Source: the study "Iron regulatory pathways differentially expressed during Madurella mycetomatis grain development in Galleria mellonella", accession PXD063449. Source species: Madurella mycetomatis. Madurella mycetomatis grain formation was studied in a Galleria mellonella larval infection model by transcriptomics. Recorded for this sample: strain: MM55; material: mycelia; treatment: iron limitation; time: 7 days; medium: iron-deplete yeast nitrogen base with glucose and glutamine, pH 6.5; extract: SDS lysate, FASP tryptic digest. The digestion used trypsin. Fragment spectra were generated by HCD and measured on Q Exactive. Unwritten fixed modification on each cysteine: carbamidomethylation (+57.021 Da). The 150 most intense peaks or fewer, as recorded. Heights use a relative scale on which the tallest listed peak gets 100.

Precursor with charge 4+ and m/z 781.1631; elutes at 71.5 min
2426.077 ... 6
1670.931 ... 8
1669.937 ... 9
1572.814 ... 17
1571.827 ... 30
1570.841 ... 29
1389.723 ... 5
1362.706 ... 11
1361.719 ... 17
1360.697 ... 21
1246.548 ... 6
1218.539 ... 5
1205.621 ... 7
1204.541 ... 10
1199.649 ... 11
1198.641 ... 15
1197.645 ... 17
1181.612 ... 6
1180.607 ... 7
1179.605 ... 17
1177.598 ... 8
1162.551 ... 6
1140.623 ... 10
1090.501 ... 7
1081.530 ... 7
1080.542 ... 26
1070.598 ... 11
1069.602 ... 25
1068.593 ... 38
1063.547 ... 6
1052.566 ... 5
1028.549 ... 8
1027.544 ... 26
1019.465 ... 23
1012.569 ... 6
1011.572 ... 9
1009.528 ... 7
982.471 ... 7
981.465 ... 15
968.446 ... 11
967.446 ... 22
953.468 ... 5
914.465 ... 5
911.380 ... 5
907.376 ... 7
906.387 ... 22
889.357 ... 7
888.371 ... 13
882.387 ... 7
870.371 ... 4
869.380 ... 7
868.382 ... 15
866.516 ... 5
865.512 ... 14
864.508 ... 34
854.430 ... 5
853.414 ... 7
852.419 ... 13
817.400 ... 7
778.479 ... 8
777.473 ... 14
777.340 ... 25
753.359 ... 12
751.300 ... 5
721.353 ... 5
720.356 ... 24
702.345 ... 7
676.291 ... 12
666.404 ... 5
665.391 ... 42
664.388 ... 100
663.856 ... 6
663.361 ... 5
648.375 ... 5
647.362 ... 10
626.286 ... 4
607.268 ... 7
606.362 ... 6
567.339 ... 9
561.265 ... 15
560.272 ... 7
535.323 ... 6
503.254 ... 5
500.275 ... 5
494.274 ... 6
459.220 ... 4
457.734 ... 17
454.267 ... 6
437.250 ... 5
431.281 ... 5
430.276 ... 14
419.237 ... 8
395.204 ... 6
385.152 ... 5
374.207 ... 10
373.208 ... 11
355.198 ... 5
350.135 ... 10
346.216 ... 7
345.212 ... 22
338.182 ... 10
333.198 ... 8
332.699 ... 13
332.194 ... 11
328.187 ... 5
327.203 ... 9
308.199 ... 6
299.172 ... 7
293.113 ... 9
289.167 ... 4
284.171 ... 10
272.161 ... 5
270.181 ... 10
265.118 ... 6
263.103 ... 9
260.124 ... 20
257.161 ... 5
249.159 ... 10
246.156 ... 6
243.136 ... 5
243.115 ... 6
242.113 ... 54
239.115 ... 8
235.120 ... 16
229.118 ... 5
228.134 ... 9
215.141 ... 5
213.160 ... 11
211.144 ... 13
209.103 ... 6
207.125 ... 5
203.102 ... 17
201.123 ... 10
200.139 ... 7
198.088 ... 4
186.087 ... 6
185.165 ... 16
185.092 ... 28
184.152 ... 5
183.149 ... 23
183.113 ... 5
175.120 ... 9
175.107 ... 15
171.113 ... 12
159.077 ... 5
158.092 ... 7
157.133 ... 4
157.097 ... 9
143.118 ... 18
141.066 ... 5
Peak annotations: 141.066 -> internal TG-H2O; 143.118 -> internal GI-CO; 157.097 -> internal GV; 158.092 -> y1-NH3; 159.077 -> internal TG; 171.113 -> internal GI; 175.107 -> a2; 175.120 -> y1; 183.113 -> internal VT-H2O; 183.149 -> internal PI-CO; 184.152 -> internal PI-CO iso1; 185.092 -> b2-H2O; 185.165 -> internal IV-CO; 201.123 -> internal VT; 203.102 -> b2; 207.125 -> internal PH-CO; 209.103 -> internal HA; 211.144 -> internal PI; 213.160 -> internal IV; 229.118 -> internal LD; 235.120 -> internal PH; 239.115 -> internal TH; 242.113 -> b3-H2O; 243.115 -> b3-H2O iso1; 246.156 -> y2; 260.124 -> b3; 265.118 -> internal YE-CO; 270.181 -> internal GIV; 272.161 -> internal TGI; 284.171 -> y5²⁺; 293.113 -> internal YE; 328.187 -> internal VLD; 332.699 -> y6²⁺; 333.198 -> y6²⁺ iso1; 338.182 -> internal VTH; 345.212 -> a4; 346.216 -> a4 iso1; 350.135 -> internal YEG; 355.198 -> b4-H2O; 373.208 -> b4; 374.207 -> internal PIY; 395.204 -> internal GVTH; 430.276 -> y4; 431.281 -> y4 iso1; 437.250 -> internal VTHV; 454.267 -> b5-H2O; 503.254 -> internal PIYE; 560.272 -> internal PIYEG; 567.339 -> y5; 647.362 -> y6-NH3; 664.388 -> y6; 665.391 -> y6 iso1; 777.473 -> y7; 778.479 -> y7 iso1; 864.508 -> y8; 865.512 -> y8 iso1; 866.516 -> y8 iso2; 1011.572 -> y9; 1012.569 -> y9 iso1; 1068.593 -> y10; 1069.602 -> y10 iso1; 1070.598 -> y10 iso2; 1197.645 -> y11; 1198.641 -> y11 iso1; 1199.649 -> y11 iso2; 1360.697 -> y12; 1570.841 -> y14
Assignment: TTGIVLDSGDGVTHVVPIYEGFSLPHAIAR (0.99)
Modifications: none; Explained intensity: 55%; Backbone bonds with an ion: 15 of 29; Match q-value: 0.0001; Observed mass: 3120.623 Da; Order not fixed by the main ion series: V5-V16, P17-I18, A27-I28